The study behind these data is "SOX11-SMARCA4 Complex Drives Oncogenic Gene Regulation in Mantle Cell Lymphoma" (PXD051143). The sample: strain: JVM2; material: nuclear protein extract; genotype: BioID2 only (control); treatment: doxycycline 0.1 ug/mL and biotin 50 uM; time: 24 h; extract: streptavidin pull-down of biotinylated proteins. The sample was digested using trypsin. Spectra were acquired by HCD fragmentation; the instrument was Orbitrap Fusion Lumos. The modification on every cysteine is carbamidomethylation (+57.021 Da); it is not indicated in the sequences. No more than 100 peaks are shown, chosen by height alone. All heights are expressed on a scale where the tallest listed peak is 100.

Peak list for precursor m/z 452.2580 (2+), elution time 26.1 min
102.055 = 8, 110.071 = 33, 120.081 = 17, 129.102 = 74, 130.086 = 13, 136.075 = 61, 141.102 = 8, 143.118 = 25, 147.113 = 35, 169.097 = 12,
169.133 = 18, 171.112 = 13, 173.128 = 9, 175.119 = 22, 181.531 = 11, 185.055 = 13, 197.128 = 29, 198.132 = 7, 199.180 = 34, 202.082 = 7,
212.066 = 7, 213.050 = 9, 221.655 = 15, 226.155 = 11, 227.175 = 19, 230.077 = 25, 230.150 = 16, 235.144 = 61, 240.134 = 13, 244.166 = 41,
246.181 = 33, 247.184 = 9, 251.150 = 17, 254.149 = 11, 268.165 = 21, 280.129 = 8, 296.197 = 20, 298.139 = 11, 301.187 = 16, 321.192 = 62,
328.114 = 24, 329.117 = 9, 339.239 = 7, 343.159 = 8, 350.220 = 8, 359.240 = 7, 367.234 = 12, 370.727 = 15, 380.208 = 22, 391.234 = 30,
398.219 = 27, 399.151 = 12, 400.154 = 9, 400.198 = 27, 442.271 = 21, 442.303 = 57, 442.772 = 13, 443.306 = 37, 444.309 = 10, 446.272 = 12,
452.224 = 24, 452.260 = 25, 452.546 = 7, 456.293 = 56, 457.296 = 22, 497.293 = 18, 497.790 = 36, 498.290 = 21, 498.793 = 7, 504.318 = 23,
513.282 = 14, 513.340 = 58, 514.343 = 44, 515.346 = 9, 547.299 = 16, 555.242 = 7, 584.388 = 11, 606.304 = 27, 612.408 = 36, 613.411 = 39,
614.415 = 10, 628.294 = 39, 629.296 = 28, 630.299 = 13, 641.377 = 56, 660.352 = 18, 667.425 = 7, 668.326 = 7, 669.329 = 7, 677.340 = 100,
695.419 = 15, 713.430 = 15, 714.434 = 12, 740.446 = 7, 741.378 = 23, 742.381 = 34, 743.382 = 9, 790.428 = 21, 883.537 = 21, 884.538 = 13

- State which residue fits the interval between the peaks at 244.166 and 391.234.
  gap=147.068; residue=phenylalanine (F); residue mass=147.068

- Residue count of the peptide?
  Number of residues: 7.

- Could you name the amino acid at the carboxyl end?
  Lysine, i.e. K.

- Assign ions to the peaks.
  * 147.113 = y1
* 244.166 = y2
* 391.234 = y3
* 504.318 = y4
* 641.377 = y5
* 321.192 = y5^2+
* 740.446 = y6
* 370.727 = y6^2+
* 400.198 = b3
* 513.282 = b4
* 660.352 = b5
* 129.102 = y1-H2O
* 130.086 = y1-NH3
* 226.155 = y2-H2O
* 235.144 = a2
* 452.260 = precursor^2+
* 350.220 = int VHL
* 398.219 = int HLF
* 110.071 = Imm-H
* 120.081 = Imm-F
* 136.075 = Imm-Y

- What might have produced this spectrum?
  {"YVHLFPK": "99%"}
Probably mixed in: TKAPDDLVAPVVK/3 at m/z 451.60, with b2 230.150, y2 246.181, b3 301.187, y4 442.303, y5 513.340, y6 612.408, b6 628.294, b7 741.378